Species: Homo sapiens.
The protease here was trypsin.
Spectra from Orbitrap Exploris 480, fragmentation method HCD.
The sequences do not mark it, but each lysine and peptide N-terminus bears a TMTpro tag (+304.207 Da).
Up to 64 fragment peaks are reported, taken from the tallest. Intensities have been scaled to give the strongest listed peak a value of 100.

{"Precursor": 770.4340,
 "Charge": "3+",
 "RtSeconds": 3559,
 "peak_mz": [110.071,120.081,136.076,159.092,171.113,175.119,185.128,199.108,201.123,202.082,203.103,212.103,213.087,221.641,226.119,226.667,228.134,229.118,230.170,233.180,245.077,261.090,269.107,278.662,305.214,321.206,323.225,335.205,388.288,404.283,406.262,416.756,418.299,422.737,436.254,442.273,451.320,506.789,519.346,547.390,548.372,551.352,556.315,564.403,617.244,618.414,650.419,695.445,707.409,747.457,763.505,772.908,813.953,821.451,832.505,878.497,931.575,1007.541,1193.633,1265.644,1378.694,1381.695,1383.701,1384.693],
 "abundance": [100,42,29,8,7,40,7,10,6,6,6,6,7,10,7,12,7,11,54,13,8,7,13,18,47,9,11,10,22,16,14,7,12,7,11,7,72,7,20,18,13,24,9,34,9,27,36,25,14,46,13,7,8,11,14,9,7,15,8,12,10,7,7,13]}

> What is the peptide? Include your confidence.
  TIVEMENSGLVHMLK | 99%

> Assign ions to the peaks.
H immonium at 110.071, y1 at 451.320, whole tag at 305.214, b4 at 747.457, y2 at 564.403, b3 at 618.414, y3 at 695.445, b2 at 519.346, b6 at 1007.541, b1 at 406.262, y4 at 832.505, int. HM at 269.107, b9 at 1265.644, int. VE at 229.118, b5 at 878.497, y4(2+) at 416.756, int. EM at 261.090, int. GL at 171.113, y11-H2O(2+) at 772.908, y5 at 931.575, int. NS at 202.082, int. VE-CO at 201.123

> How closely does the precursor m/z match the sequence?
Error in ppm: +0.9 (calculated m/z 770.4333).

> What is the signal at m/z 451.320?
Assignment for m/z 451.320: y1, i.e. the last residue (K), charge 1+.

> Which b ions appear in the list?
b1, b2, b3, b4, b5, b6 and b9.